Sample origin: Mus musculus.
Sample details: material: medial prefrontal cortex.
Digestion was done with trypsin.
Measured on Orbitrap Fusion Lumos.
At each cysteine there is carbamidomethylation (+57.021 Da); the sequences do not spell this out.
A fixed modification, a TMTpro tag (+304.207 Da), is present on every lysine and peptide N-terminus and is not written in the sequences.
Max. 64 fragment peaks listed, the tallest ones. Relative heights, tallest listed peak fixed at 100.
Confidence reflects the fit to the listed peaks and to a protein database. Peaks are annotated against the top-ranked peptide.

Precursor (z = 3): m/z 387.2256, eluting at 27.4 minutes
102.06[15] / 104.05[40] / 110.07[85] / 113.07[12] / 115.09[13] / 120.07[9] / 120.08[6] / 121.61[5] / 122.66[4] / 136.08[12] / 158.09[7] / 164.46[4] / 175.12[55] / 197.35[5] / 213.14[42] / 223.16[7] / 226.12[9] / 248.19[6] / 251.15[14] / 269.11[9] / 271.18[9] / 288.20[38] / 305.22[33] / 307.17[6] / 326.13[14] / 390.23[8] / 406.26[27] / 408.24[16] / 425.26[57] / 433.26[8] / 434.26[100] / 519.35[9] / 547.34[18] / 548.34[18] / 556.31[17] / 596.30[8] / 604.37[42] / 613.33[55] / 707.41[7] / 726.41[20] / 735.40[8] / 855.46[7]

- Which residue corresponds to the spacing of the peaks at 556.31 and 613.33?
  The gap amounts to 57.02; the matching residue is glycine (G) at residue mass 57.02.

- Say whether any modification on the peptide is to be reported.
  The answer is no.

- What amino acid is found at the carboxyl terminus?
  R, arginine.

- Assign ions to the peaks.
  175.12 [y_1]; 288.20 [y_2]; 425.26 [y_3]; 213.14 [y_3^2+]; 556.31 [y_4]; 613.33 [y_5]; 307.17 [y_5^2+]; 726.41 [y_6]; 434.26 [b_1]; 547.34 [b_2]; 604.37 [b_3]; 735.40 [b_4]; 158.09 [y_1-17]; 271.18 [y_2-17]; 408.24 [y_3-17]; 596.30 [y_5-17]; 406.26 [a_1]; 519.35 [a_2]; 707.41 [a_4]; 223.16 [internal-HL-28]; 251.15 [internal-HL]; 269.11 [internal-MH]; 326.13 [internal-GMH]; 102.06 [imm(E)]; 104.05 [imm(M)]; 110.07 [imm(H)]; 305.22 [whole tag]

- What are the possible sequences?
  1) ELGMHLR: 0.99

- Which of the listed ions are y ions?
  y1, y2, y3, y4, y5 and y6.

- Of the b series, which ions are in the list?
  b1, b2, b3 and b4.

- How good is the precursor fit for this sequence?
  m/z (calc) = 387.2241; error = +3.9 ppm.